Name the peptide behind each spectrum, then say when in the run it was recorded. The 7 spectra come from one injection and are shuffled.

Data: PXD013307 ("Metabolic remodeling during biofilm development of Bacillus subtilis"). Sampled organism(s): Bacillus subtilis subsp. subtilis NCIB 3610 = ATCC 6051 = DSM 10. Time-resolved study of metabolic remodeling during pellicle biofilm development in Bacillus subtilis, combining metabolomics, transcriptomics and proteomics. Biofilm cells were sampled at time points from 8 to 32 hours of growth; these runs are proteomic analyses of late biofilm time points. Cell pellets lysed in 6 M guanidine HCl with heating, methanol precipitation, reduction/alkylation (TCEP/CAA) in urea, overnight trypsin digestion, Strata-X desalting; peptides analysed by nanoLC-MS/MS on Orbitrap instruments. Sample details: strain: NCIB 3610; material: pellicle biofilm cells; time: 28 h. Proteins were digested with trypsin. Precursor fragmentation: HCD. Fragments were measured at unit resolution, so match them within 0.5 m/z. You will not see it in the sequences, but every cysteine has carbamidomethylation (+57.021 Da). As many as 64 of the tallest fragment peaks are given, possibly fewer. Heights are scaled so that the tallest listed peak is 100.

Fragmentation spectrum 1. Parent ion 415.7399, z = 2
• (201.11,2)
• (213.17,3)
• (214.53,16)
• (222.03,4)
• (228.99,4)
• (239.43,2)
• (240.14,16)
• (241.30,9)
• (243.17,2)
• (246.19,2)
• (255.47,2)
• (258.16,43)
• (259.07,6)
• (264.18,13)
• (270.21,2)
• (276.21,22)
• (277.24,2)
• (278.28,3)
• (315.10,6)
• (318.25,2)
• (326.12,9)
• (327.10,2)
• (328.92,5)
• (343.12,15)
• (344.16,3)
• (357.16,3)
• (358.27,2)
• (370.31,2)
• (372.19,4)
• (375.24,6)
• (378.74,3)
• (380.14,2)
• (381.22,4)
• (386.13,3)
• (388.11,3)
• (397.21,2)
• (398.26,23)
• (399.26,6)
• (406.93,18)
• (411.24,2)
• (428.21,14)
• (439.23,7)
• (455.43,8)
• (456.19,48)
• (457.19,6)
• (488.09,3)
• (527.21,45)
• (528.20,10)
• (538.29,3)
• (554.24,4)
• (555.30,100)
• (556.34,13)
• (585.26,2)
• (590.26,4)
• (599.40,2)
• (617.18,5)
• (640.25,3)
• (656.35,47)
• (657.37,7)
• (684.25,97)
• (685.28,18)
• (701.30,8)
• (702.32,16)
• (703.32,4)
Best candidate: GRELVEK
Assignment confidence: very strong
Ions assigned:
• (201.11,2) [?]
• (213.17,3) [?]
• (214.53,16) [?]
• (222.03,4) [?]
• (228.99,4) [?]
• (239.43,2) [?]
• (240.14,16) [?]
• (241.30,9) [?]
• (243.17,2) [?]
• (246.19,2) [?]
• (255.47,2) [?]
• (258.16,43) [y2-H2O+]
• (259.07,6) [?]
• (264.18,13) [?]
• (270.21,2) [?]
• (276.21,22) [y2+]
• (277.24,2) [?]
• (278.28,3) [?]
• (315.10,6) [a3+]
• (318.25,2) [?]
• (326.12,9) [b3-NH3+]
• (327.10,2) [?]
• (328.92,5) [?]
• (343.12,15) [b3+]
• (344.16,3) [?]
• (357.16,3) [y3-H2O+]
• (358.27,2) [?]
• (370.31,2) [?]
• (372.19,4) [?]
• (375.24,6) [y3+]
• (378.74,3) [?]
• (380.14,2) [?]
• (381.22,4) [?]
• (386.13,3) [?]
• (388.11,3) [?]
• (397.21,2) [?]
• (398.26,23) [?]
• (399.26,6) [?]
• (406.93,18) [parent-H2O++]
• (411.24,2) [?]
• (428.21,14) [a4+]
• (439.23,7) [b4-NH3+]
• (455.43,8) [?]
• (456.19,48) [b4+]
• (457.19,6) [b4+ M+1]
• (488.09,3) [?]
• (527.21,45) [?]
• (528.20,10) [?]
• (538.29,3) [b5-NH3+]
• (554.24,4) [?]
• (555.30,100) [b5+]
• (556.34,13) [b5+ M+1]
• (585.26,2) [?]
• (590.26,4) [?]
• (599.40,2) [?]
• (617.18,5) [?]
• (640.25,3) [?]
• (656.35,47) [?]
• (657.37,7) [?]
• (684.25,97) [b6+]
• (685.28,18) [b6+ M+1]
• (701.30,8) [?]
• (702.32,16) [?]
• (703.32,4) [?]
tR = 17.1 min

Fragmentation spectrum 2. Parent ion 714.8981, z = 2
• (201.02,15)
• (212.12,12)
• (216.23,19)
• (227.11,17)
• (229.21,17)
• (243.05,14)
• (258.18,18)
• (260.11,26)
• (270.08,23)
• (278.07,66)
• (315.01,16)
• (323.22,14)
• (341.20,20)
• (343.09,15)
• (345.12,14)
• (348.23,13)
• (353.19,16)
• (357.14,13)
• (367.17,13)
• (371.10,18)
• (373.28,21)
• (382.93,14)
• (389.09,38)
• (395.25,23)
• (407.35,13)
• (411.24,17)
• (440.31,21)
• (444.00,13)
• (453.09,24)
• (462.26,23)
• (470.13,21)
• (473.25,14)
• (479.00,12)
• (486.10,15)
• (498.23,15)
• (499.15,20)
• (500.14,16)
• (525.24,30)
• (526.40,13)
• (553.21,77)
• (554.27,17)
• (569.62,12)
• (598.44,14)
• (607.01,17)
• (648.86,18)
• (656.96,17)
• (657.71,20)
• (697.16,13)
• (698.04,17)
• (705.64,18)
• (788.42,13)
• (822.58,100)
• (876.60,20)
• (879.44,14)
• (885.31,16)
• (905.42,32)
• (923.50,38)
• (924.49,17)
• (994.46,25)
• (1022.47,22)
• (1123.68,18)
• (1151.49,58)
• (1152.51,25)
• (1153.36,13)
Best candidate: RIIGLPGDTVEMK
Assignment confidence: very strong
Ions assigned:
• (201.02,15) [?]
• (212.12,12) [?]
• (216.23,19) [?]
• (227.11,17) [?]
• (229.21,17) [?]
• (243.05,14) [?]
• (258.18,18) [?]
• (260.11,26) [y2-H2O+]
• (270.08,23) [b2+]
• (278.07,66) [y2+]
• (315.01,16) [?]
• (323.22,14) [?]
• (341.20,20) [?]
• (343.09,15) [?]
• (345.12,14) [?]
• (348.23,13) [?]
• (353.19,16) [?]
• (357.14,13) [?]
• (367.17,13) [?]
• (371.10,18) [?]
• (373.28,21) [?]
• (382.93,14) [?]
• (389.09,38) [y3-H2O+]
• (395.25,23) [?]
• (407.35,13) [?]
• (411.24,17) [?]
• (440.31,21) [b4+]
• (444.00,13) [?]
• (453.09,24) [?]
• (462.26,23) [?]
• (470.13,21) [?]
• (473.25,14) [?]
• (479.00,12) [?]
• (486.10,15) [?]
• (498.23,15) [?]
• (499.15,20) [?]
• (500.14,16) [?]
• (525.24,30) [a5+]
• (526.40,13) [?]
• (553.21,77) [b5+]
• (554.27,17) [b5+ M+1]
• (569.62,12) [?]
• (598.44,14) [?]
• (607.01,17) [?]
• (648.86,18) [?]
• (656.96,17) [?]
• (657.71,20) [?]
• (697.16,13) [?]
• (698.04,17) [?]
• (705.64,18) [?]
• (788.42,13) [?]
• (822.58,100) [b8+]
• (876.60,20) [?]
• (879.44,14) [?]
• (885.31,16) [?]
• (905.42,32) [b9-H2O+]
• (923.50,38) [b9+]
• (924.49,17) [b9+ M+1]
• (994.46,25) [?]
• (1022.47,22) [b10+]
• (1123.68,18) [?]
• (1151.49,58) [b11+]
• (1152.51,25) [b11+ M+1]
• (1153.36,13) [?]
tR = 37.2 min

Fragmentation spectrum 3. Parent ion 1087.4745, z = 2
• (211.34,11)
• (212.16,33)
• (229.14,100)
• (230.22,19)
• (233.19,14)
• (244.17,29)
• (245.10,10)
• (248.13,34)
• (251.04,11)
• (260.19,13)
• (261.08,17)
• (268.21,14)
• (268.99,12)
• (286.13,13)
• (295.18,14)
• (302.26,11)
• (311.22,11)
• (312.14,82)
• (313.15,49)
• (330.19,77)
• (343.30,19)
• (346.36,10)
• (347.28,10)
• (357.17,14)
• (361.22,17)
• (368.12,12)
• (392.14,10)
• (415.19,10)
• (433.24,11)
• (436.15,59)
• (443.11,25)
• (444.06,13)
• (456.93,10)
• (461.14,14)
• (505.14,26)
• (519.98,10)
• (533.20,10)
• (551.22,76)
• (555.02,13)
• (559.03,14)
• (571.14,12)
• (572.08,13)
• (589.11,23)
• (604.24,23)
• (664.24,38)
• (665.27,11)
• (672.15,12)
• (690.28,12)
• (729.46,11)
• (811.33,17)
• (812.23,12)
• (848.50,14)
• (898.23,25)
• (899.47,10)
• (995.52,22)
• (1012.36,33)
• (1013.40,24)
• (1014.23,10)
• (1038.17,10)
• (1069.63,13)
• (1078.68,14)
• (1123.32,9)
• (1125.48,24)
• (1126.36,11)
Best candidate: NNTMQTDEDINSFIDGMTK
Assignment confidence: very strong
Ions assigned:
• (211.34,11) [?]
• (212.16,33) [?]
• (229.14,100) [b2+]
• (230.22,19) [?]
• (233.19,14) [?]
• (244.17,29) [?]
• (245.10,10) [?]
• (248.13,34) [y2+]
• (251.04,11) [?]
• (260.19,13) [?]
• (261.08,17) [?]
• (268.21,14) [?]
• (268.99,12) [?]
• (286.13,13) [?]
• (295.18,14) [?]
• (302.26,11) [?]
• (311.22,11) [?]
• (312.14,82) [b3-H2O+]
• (313.15,49) [?]
• (330.19,77) [b3+]
• (343.30,19) [?]
• (346.36,10) [?]
• (347.28,10) [?]
• (357.17,14) [?]
• (361.22,17) [?]
• (368.12,12) [?]
• (392.14,10) [?]
• (415.19,10) [?]
• (433.24,11) [?]
• (436.15,59) [y4+]
• (443.11,25) [b4-H2O+]
• (444.06,13) [?]
• (456.93,10) [?]
• (461.14,14) [b4+]
• (505.14,26) [?]
• (519.98,10) [?]
• (533.20,10) [y5-H2O+]
• (551.22,76) [y5+]
• (555.02,13) [?]
• (559.03,14) [?]
• (571.14,12) [b5-H2O+]
• (572.08,13) [b5-NH3+]
• (589.11,23) [b5+]
• (604.24,23) [?]
• (664.24,38) [y6+]
• (665.27,11) [y6+ M+1]
• (672.15,12) [b6-H2O+]
• (690.28,12) [b6+]
• (729.46,11) [?]
• (811.33,17) [y7+]
• (812.23,12) [?]
• (848.50,14) [?]
• (898.23,25) [y8+]
• (899.47,10) [?]
• (995.52,22) [?]
• (1012.36,33) [y9+]
• (1013.40,24) [y9+ M+1]
• (1014.23,10) [?]
• (1038.17,10) [?]
• (1069.63,13) [?]
• (1078.68,14) [parent-H2O++]
• (1123.32,9) [?]
• (1125.48,24) [y10+]
• (1126.36,11) [y10+ M+1]
tR = 50.9 min

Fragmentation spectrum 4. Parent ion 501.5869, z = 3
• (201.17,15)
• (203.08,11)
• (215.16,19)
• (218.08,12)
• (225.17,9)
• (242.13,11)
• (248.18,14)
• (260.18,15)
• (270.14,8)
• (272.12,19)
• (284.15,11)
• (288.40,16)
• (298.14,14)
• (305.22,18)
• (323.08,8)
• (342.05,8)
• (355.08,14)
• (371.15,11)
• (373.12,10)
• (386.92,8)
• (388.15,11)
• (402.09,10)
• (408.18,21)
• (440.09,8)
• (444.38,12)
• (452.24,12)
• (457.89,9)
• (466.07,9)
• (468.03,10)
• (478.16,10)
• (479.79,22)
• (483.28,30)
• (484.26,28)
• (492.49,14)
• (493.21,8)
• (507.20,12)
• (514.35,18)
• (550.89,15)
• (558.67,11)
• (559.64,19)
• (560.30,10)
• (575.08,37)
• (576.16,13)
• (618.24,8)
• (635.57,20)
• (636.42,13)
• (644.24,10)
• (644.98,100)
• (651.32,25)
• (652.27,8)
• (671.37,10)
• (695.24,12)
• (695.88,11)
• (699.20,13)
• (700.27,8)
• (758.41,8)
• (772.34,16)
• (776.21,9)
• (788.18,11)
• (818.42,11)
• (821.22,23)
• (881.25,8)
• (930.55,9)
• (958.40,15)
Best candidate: TIGLCHSVQVCTK
Assignment confidence: very strong
Ions assigned:
• (201.17,15) [?]
• (203.08,11) [?]
• (215.16,19) [b2+]
• (218.08,12) [?]
• (225.17,9) [?]
• (242.13,11) [?]
• (248.18,14) [y2+]
• (260.18,15) [?]
• (270.14,8) [?]
• (272.12,19) [b3+]
• (284.15,11) [?]
• (288.40,16) [?]
• (298.14,14) [?]
• (305.22,18) [?]
• (323.08,8) [?]
• (342.05,8) [?]
• (355.08,14) [?]
• (371.15,11) [?]
• (373.12,10) [?]
• (386.92,8) [?]
• (388.15,11) [?]
• (402.09,10) [?]
• (408.18,21) [y3+]
• (440.09,8) [?]
• (444.38,12) [?]
• (452.24,12) [?]
• (457.89,9) [?]
• (466.07,9) [?]
• (468.03,10) [?]
• (478.16,10) [?]
• (479.79,22) [y8++]
• (483.28,30) [?]
• (484.26,28) [?]
• (492.49,14) [?]
• (493.21,8) [?]
• (507.20,12) [y4+]
• (514.35,18) [?]
• (550.89,15) [?]
• (558.67,11) [?]
• (559.64,19) [?]
• (560.30,10) [?]
• (575.08,37) [?]
• (576.16,13) [?]
• (618.24,8) [y5-NH3+]
• (635.57,20) [?]
• (636.42,13) [?]
• (644.24,10) [?]
• (644.98,100) [y11++]
• (651.32,25) [?]
• (652.27,8) [?]
• (671.37,10) [?]
• (695.24,12) [?]
• (695.88,11) [?]
• (699.20,13) [?]
• (700.27,8) [?]
• (758.41,8) [?]
• (772.34,16) [?]
• (776.21,9) [?]
• (788.18,11) [?]
• (818.42,11) [?]
• (821.22,23) [?]
• (881.25,8) [?]
• (930.55,9) [?]
• (958.40,15) [y8+]
tR = 28.6 min

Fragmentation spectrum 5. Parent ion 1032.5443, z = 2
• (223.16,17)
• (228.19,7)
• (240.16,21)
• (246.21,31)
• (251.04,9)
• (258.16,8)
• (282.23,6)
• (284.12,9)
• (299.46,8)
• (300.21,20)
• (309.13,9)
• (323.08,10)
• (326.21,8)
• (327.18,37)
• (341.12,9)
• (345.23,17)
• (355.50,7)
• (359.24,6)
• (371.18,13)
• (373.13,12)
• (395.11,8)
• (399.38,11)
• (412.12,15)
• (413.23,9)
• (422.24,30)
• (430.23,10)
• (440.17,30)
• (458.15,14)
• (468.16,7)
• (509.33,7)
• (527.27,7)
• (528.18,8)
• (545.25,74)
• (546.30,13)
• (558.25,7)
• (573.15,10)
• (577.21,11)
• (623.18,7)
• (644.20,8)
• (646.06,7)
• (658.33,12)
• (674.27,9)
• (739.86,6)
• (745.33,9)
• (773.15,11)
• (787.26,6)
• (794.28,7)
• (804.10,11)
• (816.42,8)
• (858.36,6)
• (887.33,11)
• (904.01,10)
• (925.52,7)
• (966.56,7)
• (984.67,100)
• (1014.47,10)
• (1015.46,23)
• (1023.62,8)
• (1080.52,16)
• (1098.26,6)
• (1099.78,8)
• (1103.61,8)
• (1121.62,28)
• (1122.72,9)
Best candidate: GTVSIWADIHPAASLPSDVK
Assignment confidence: very strong
Ions assigned:
• (223.16,17) [?]
• (228.19,7) [y2-H2O+]
• (240.16,21) [b3-H2O+]
• (246.21,31) [y2+]
• (251.04,9) [?]
• (258.16,8) [b3+]
• (282.23,6) [?]
• (284.12,9) [?]
• (299.46,8) [?]
• (300.21,20) [?]
• (309.13,9) [?]
• (323.08,10) [?]
• (326.21,8) [?]
• (327.18,37) [b4-H2O+]
• (341.12,9) [?]
• (345.23,17) [b4+]
• (355.50,7) [?]
• (359.24,6) [?]
• (371.18,13) [?]
• (373.13,12) [?]
• (395.11,8) [?]
• (399.38,11) [?]
• (412.12,15) [?]
• (413.23,9) [?]
• (422.24,30) [?]
• (430.23,10) [a5+ or y4-H2O+]
• (440.17,30) [b5-H2O+]
• (458.15,14) [b5+]
• (468.16,7) [?]
• (509.33,7) [?]
• (527.27,7) [y5-H2O+]
• (528.18,8) [y5-NH3+]
• (545.25,74) [y5+]
• (546.30,13) [y5+ M+1]
• (558.25,7) [?]
• (573.15,10) [?]
• (577.21,11) [?]
• (623.18,7) [?]
• (644.20,8) [b6+]
• (646.06,7) [?]
• (658.33,12) [y6+]
• (674.27,9) [?]
• (739.86,6) [?]
• (745.33,9) [y7+]
• (773.15,11) [?]
• (787.26,6) [?]
• (794.28,7) [?]
• (804.10,11) [y15++]
• (816.42,8) [y8+]
• (858.36,6) [?]
• (887.33,11) [y9+]
• (904.01,10) [y17++]
• (925.52,7) [b9-H2O+]
• (966.56,7) [y10-H2O+]
• (984.67,100) [y10+]
• (1014.47,10) [?]
• (1015.46,23) [?]
• (1023.62,8) [parent-H2O++]
• (1080.52,16) [b10+]
• (1098.26,6) [?]
• (1099.78,8) [?]
• (1103.61,8) [y11-H2O+]
• (1121.62,28) [y11+]
• (1122.72,9) [y11+ M+1]
tR = 48.6 min

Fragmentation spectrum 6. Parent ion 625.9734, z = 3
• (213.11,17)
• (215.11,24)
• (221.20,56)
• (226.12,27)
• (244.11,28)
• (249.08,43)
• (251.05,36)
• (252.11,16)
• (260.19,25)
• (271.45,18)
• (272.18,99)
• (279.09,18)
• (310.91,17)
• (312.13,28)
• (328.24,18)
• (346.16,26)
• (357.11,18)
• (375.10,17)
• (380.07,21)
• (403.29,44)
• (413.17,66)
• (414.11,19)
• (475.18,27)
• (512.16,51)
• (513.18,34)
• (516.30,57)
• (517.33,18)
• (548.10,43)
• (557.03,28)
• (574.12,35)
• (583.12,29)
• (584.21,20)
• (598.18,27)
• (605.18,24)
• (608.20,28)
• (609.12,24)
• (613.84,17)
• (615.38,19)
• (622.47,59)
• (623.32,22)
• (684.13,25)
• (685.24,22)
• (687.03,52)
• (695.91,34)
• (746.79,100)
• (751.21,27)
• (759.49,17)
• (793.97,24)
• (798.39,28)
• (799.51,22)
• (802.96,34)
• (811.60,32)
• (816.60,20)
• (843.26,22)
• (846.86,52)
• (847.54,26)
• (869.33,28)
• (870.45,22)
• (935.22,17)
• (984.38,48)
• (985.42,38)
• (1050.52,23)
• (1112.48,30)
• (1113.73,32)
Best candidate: GDVITFMQDANTAVTHR
Assignment confidence: very strong
Ions assigned:
• (213.11,17) [?]
• (215.11,24) [?]
• (221.20,56) [?]
• (226.12,27) [?]
• (244.11,28) [?]
• (249.08,43) [?]
• (251.05,36) [?]
• (252.11,16) [?]
• (260.19,25) [?]
• (271.45,18) [?]
• (272.18,99) [b3+]
• (279.09,18) [?]
• (310.91,17) [?]
• (312.13,28) [y2+]
• (328.24,18) [?]
• (346.16,26) [?]
• (357.11,18) [a4+]
• (375.10,17) [?]
• (380.07,21) [?]
• (403.29,44) [?]
• (413.17,66) [y3+]
• (414.11,19) [y3+ M+1]
• (475.18,27) [?]
• (512.16,51) [y4+]
• (513.18,34) [?]
• (516.30,57) [?]
• (517.33,18) [?]
• (548.10,43) [?]
• (557.03,28) [y10++]
• (574.12,35) [?]
• (583.12,29) [y5+]
• (584.21,20) [?]
• (598.18,27) [?]
• (605.18,24) [?]
• (608.20,28) [?]
• (609.12,24) [?]
• (613.84,17) [?]
• (615.38,19) [?]
• (622.47,59) [y11++]
• (623.32,22) [?]
• (684.13,25) [?]
• (685.24,22) [?]
• (687.03,52) [?]
• (695.91,34) [y12++]
• (746.79,100) [y13++]
• (751.21,27) [?]
• (759.49,17) [?]
• (793.97,24) [y14-H2O++]
• (798.39,28) [y7+]
• (799.51,22) [?]
• (802.96,34) [y14++]
• (811.60,32) [?]
• (816.60,20) [?]
• (843.26,22) [?]
• (846.86,52) [?]
• (847.54,26) [?]
• (869.33,28) [y8+]
• (870.45,22) [?]
• (935.22,17) [?]
• (984.38,48) [y9+]
• (985.42,38) [y9+ M+1]
• (1050.52,23) [?]
• (1112.48,30) [y10+]
• (1113.73,32) [?]
tR = 44.1 min

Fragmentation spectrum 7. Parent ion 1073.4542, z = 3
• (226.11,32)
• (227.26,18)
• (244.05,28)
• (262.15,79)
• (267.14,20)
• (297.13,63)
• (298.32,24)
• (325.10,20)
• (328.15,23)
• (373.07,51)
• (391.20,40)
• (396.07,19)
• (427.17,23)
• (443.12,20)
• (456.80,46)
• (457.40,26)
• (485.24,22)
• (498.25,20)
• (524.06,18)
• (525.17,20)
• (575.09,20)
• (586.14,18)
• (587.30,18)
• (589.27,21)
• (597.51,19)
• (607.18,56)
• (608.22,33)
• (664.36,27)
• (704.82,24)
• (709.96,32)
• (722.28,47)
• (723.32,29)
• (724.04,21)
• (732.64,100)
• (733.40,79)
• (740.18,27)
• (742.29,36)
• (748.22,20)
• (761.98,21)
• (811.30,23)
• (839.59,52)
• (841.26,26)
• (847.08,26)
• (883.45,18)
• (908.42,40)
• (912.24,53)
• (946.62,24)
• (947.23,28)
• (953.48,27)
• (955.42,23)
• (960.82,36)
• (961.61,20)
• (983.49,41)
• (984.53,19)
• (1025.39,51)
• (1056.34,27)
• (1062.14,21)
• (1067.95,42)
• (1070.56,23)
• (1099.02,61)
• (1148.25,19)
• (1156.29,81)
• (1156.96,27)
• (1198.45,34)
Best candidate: RQAEQEVAASQEHPDEDEFNWDSEEDK
Assignment confidence: very strong
Ions assigned:
• (226.11,32) [?]
• (227.26,18) [?]
• (244.05,28) [?]
• (262.15,79) [y2+]
• (267.14,20) [b2-H2O+]
• (297.13,63) [?]
• (298.32,24) [?]
• (325.10,20) [?]
• (328.15,23) [a3+]
• (373.07,51) [?]
• (391.20,40) [y3+]
• (396.07,19) [?]
• (427.17,23) [?]
• (443.12,20) [?]
• (456.80,46) [b8++]
• (457.40,26) [?]
• (485.24,22) [b4+]
• (498.25,20) [?]
• (524.06,18) [?]
• (525.17,20) [?]
• (575.09,20) [?]
• (586.14,18) [?]
• (587.30,18) [?]
• (589.27,21) [y5-H2O+]
• (597.51,19) [?]
• (607.18,56) [y5+]
• (608.22,33) [?]
• (664.36,27) [b12++]
• (704.82,24) [?]
• (709.96,32) [?]
• (722.28,47) [y6+]
• (723.32,29) [y6+ M+1]
• (724.04,21) [b13-H2O++]
• (732.64,100) [?]
• (733.40,79) [?]
• (740.18,27) [?]
• (742.29,36) [b6+]
• (748.22,20) [?]
• (761.98,21) [?]
• (811.30,23) [?]
• (839.59,52) [?]
• (841.26,26) [b7+]
• (847.08,26) [?]
• (883.45,18) [?]
• (908.42,40) [y7+]
• (912.24,53) [y23+++]
• (946.62,24) [y15++]
• (947.23,28) [?]
• (953.48,27) [?]
• (955.42,23) [y24+++ or a9+]
• (960.82,36) [b17++]
• (961.61,20) [?]
• (983.49,41) [b9+]
• (984.53,19) [b9+ M+1]
• (1025.39,51) [b18++]
• (1056.34,27) [?]
• (1062.14,21) [?]
• (1067.95,42) [?]
• (1070.56,23) [b10+]
• (1099.02,61) [b19++]
• (1148.25,19) [?]
• (1156.29,81) [b20++]
• (1156.96,27) [?]
• (1198.45,34) [b11+]
tR = 31.1 min